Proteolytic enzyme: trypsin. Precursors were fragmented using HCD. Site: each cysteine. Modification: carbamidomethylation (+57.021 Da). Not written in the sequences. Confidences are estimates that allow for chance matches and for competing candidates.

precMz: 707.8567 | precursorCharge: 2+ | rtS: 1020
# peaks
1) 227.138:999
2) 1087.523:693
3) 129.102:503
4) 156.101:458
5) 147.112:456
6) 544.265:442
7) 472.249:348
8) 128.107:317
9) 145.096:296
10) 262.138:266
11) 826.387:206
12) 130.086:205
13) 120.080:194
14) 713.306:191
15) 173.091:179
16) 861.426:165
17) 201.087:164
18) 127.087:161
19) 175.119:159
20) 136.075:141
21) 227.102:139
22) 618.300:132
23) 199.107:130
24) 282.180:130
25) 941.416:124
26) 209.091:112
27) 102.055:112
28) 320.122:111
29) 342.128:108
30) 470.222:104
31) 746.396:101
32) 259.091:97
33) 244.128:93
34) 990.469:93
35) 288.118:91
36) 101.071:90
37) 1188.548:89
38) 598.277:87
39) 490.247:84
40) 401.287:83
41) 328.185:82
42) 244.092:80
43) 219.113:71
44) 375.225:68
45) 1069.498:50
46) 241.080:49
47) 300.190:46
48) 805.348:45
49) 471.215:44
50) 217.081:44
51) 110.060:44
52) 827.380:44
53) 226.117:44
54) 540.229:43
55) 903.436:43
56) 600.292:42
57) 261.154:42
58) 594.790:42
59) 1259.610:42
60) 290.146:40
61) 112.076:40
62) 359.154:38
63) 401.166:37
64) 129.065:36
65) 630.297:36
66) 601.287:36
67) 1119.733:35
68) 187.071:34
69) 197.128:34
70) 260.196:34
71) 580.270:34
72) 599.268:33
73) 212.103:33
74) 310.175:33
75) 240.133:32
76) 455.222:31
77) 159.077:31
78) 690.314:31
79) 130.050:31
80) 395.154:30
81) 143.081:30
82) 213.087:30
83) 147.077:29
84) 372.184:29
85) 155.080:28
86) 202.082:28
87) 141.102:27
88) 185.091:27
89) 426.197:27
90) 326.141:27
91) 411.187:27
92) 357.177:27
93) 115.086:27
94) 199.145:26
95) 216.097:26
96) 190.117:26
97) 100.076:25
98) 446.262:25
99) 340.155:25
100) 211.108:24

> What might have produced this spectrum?
[Acetyl]-LATPEDKQDIDK
Chance of being right: 0.99
Alternative assignments: -

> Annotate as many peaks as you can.
147.11,y1
262.14,y2
375.23,y3
490.25,y4
618.30,y5
746.40,y6
861.43,y7
990.47,y8
1087.52,y9
544.27,y9²⁺
594.79,y10²⁺
1259.61,y11
156.10,b1
227.14,b2
328.19,b3
129.10,y1-H2O
130.09,y1-NH3
244.13,y2-H2O
600.29,y5-H2O
601.29,y5-NH3
1069.50,y9-H2O
310.18,b3-H2O
128.11,a1
199.15,a2
300.19,a3
145.10,AT-CO internal
155.08,AT-H2O internal
173.09,AT internal
199.11,TP internal
209.09,PE-H2O internal
216.10,QD-CO internal
227.10,PE internal
244.09,QD internal
342.13,PED internal
357.18,QDI internal
372.18,DKQ internal
470.22,PEDK internal
598.28,PEDKQ internal
713.31,PEDKQD internal
101.07,imm Q
102.06,imm E

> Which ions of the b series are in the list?
b1, b2 and b3.